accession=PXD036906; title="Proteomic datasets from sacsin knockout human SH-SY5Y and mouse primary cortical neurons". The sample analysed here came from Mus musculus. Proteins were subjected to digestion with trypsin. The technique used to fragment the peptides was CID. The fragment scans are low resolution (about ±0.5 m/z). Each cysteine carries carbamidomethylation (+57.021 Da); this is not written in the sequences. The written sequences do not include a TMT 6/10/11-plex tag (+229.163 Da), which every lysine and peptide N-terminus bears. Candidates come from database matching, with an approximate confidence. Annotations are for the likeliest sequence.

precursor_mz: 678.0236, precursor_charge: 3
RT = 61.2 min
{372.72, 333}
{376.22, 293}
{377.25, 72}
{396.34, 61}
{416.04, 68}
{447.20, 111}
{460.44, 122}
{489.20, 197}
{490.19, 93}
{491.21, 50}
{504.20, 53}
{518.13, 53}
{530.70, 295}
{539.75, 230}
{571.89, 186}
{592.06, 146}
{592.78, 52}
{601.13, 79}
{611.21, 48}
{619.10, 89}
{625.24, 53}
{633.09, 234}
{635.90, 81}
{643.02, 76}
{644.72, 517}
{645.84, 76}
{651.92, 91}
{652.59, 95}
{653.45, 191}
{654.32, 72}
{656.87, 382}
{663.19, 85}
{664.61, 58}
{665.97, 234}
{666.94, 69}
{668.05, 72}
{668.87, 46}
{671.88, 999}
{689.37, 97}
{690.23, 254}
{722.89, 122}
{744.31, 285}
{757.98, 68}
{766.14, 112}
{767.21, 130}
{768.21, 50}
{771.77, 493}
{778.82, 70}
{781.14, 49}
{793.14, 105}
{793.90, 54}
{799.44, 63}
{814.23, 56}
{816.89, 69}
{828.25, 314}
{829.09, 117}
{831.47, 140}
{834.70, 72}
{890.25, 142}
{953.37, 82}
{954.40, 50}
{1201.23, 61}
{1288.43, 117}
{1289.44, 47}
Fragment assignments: 372.72 y5(2+) | 376.22 y1 | 377.25 y1 M+1 | 416.04 b2 | 447.20 y2 | 518.13 y3 | 571.89 y9(2+) | 601.13 b9(2+) | 635.90 y11(2+) or b10-H2O(2+) | 644.72 b10(2+) | 671.88 precursor-H2O(3+) | 744.31 y5 | 757.98 b12(2+) | 793.14 b13(2+) | 831.47 y6 | 890.25 b6 | 1288.43 b10 | 1289.44 b10 M+1
Call: EGCWGAPTLSPEAAK
Certainty: near certain, 99%
Competing matches: none found
Modifications: only the fixed ones | Chemical formula: C84[13C]8H144N20[15N]2O27S | Calculated mass: 2031.0501 Da | Mass error: -0.6 ppm | Intensity explained: 40% | Bonds covered: 7 of 14 | From protein: Integrator complex subunit 5 (Ints5, Q8CHT3) | Species: Mus musculus